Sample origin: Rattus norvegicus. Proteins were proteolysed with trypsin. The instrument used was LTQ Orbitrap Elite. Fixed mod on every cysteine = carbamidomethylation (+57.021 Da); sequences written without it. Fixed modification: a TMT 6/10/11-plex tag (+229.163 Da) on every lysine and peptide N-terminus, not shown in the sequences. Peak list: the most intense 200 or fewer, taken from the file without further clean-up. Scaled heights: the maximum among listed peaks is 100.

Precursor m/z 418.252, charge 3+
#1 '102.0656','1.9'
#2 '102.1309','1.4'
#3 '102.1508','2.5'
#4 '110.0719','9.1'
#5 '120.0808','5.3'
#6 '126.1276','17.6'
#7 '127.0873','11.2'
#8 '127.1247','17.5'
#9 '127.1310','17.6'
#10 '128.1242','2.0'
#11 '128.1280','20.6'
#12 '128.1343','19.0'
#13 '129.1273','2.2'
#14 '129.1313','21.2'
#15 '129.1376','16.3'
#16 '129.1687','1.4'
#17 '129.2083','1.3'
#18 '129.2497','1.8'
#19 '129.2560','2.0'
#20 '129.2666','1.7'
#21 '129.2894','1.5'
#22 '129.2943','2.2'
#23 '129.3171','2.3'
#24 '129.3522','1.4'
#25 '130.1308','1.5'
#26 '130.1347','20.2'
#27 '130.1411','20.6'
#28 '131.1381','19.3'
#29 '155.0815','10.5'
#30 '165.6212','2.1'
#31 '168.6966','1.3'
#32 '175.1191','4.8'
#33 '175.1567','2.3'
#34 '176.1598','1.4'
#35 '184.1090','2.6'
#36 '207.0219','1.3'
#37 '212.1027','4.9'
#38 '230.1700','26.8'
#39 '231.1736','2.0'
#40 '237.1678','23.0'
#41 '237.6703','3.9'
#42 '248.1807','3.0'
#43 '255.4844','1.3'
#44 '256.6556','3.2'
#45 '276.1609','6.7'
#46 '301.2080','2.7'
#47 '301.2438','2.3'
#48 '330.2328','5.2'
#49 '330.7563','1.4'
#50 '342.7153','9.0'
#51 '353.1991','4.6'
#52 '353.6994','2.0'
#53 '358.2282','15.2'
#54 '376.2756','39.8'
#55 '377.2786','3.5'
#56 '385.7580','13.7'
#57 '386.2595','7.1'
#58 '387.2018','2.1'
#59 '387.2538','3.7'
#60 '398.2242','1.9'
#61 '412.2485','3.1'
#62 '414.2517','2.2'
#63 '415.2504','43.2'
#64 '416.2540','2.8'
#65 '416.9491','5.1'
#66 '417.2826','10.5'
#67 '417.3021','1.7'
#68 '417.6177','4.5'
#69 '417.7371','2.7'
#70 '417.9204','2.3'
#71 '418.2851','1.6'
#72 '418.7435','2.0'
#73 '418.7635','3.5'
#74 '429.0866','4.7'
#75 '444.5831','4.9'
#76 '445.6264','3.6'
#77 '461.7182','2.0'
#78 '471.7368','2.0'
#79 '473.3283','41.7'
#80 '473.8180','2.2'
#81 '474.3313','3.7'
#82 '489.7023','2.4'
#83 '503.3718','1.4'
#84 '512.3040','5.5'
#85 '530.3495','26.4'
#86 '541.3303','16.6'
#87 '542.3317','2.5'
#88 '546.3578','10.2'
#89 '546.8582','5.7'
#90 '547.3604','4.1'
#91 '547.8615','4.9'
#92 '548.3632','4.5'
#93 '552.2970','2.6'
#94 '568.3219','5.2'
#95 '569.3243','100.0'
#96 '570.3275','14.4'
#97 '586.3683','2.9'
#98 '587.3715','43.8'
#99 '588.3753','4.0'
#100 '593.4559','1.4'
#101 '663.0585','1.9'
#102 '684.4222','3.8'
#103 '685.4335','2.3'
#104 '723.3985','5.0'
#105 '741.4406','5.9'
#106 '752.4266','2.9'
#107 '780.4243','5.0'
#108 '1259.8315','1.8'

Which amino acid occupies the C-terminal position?
Lysine, written K.

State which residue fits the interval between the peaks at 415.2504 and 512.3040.
The two peaks differ by 97.0536; this matches proline (P), residue mass 97.0528.

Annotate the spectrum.
126.1276 tag reporter
127.0873 internal GP-28
127.1247 tag reporter
127.1310 tag reporter
128.1242 tag reporter
128.1280 tag reporter
128.1343 tag reporter
129.1273 tag reporter
129.1313 tag reporter
129.1376 tag reporter
130.1308 tag reporter
130.1347 tag reporter
130.1411 tag reporter
131.1381 tag reporter
155.0815 internal GP
212.1027 internal GPG
230.1700 tag ion
231.1736 tag ion iso1
237.1678 y2^2
237.6703 y2^2 iso1
330.2328 a1
342.7153 y5^2
358.2282 b1
376.2756 y1
377.2786 y1 iso1
387.2538 a2
398.2242 b2-17
412.2485 p-18^3
415.2504 b2
416.2540 b2 iso1
473.3283 y2
474.3313 y2 iso1
512.3040 b3
530.3495 y3
541.3303 a4
542.3317 a4 iso1
552.2970 b4-17
569.3243 b4
570.3275 b4 iso1
587.3715 y4
588.3753 y4 iso1
684.4222 y5
723.3985 b6
741.4406 y6
752.4266 a7
780.4243 b7

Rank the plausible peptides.
QGPGPGGPK
Assignment confidence: very strong, 99%

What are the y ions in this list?
y1, y2, y3, y4, y5 and y6.

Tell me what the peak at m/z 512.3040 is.
It is b3 at m/z 512.3040: the first 3 residues (QGP), charge 1+.

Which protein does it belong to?
Splicing factor proline and glutamine rich (Sfpq, A0ABZ3NND6), residues 213 to 221.

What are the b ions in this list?
b1, b2, b3, b4, b6 and b7.